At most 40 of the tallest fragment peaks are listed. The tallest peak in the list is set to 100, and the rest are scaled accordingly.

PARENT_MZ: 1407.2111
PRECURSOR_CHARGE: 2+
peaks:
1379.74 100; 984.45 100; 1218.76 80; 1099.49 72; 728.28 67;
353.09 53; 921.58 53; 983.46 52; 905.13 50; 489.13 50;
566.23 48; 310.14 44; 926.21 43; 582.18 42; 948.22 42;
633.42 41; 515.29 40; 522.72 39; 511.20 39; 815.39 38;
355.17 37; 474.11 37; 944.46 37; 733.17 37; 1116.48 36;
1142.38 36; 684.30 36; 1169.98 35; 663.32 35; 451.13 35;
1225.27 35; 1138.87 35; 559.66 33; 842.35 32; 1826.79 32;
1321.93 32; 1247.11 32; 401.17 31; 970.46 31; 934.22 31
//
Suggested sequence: SGANMIELGVPYSDPLADGPVIQAAATR
ID confidence: about even, 60%
Observed mass: 2812.408 Da
Identified fragments: 489.13 y(5); 926.21 y(9); 983.46 y(10); 1379.74 y(14); 921.58 y(18)^2+

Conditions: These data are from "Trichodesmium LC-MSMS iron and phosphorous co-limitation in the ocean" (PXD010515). Sample from Trichodesmium erythraeum IMS101. Conditions of this sample: strain: IMS101. enzyme=trypsin. Acquisition instrument: Orbitrap Fusion. Fragment m/z values are accurate only to about 0.5.